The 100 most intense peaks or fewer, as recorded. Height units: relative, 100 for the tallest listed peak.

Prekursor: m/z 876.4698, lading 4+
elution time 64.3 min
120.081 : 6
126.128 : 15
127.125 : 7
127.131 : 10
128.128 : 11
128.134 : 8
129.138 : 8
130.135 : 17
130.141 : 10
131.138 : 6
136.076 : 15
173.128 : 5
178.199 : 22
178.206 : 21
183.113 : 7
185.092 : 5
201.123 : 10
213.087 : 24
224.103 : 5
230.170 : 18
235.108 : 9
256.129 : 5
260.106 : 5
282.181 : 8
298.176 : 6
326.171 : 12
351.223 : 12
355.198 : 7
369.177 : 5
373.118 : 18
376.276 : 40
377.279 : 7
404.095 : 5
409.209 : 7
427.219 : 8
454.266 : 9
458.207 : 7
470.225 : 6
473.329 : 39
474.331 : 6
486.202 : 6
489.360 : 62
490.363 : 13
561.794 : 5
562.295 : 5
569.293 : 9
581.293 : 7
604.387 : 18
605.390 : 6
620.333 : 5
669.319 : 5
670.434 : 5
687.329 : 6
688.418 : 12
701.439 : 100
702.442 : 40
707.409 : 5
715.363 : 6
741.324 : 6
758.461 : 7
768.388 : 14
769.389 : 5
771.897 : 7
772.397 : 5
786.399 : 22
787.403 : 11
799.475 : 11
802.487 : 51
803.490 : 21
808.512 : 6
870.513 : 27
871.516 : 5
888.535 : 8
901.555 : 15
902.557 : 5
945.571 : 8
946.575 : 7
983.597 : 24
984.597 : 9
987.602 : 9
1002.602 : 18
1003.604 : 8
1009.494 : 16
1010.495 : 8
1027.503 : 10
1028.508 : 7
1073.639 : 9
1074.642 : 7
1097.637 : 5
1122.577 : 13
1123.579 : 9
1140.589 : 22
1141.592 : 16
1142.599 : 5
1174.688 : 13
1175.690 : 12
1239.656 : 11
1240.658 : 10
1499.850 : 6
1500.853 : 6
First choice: VGTETVQAPGSLVISAYAVC[Carbamidomethyl]PDITATVTPDLK[TMT6plex], probability 0.99
PTMs: carbamidomethylation on C20 and a TMT 6/10/11-plex tag on K32
Cleavages seen: 15 of 31
Protein match: Phosphoribosylformylglycinamidine synthase (Pfas, Q5SUR0)
Position in protein: 811-842
Species: Mus musculus
Precursor neutral mass: 3501.850 Da
Peak assignments: 701.44: y4 | 489.36: y2 | 802.49: y5 | 376.28: y1 | 702.44: y4 iso1 | 213.09: int PD | 786.40: b8 | 1140.59: b12 | 803.49: y5 iso1 | 230.17: tag ion | 373.12: int C[Carbamidomethyl]PD | 604.39: y3 | 1002.60: y7 | 130.14: reporter | 1141.59: b12 iso1 | 1009.49: b11-H2O | 901.56: y6 | 126.13: reporter | 136.08: immonium Y | 768.39: b8-H2O | 1174.69: y9 | 490.36: y2 iso1 | 1122.58: b12-H2O | 1175.69: y9 iso1 | 326.17: int PDI | 351.22: y4^2+ | 128.13: reporter | 1239.66: b13 | 787.40: b8 iso1 | 1240.66: b13 iso1 | 130.14: reporter | 127.13: reporter | 201.12: int TV | 1027.50: b11 | 1073.64: y8 | 454.27: int PGSLV | 235.11: int AY | 1123.58: b12-H2O iso1 | 569.29: b6-H2O | 1010.50: b11-H2O iso1 | 129.14: reporter | 1003.60: y7 iso1 | 427.22: int PDIT | 128.13: reporter | 127.13: reporter | 183.11: int TV-H2O | 1074.64: y8 iso1 | 1028.51: b11 iso1 | 377.28: y1 iso1 | 355.20: int PGSL | 715.36: b7 | 131.14: reporter | 1500.85: y12 iso1 | 486.20: int C[Carbamidomethyl]PDI | 605.39: y3 iso1 | 298.18: int VTP | 470.23: b5-H2O | 1499.85: y12 | 769.39: b8-H2O iso1 | 902.56: y6 iso1 | 260.11: int VC[Carbamidomethyl] | 185.09: int PD-CO | 1142.60: b12 iso2 | 173.13: int TV-CO | 369.18: b4-H2O

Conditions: Species of origin: Mus musculus. Study of how liver-specific loss of the biotin ligase Hlcs, which removes all biotin-dependent carboxylation, changes the liver proteome. Livers of 24 h fasted Hlcs floxed mice injected with eGFP (control) or iCre virus were pooled in one TMT 10-plex set and fractionated into 24 fractions. Enzyme: trypsin. Run on Orbitrap Fusion Lumos, fragmented with HCD.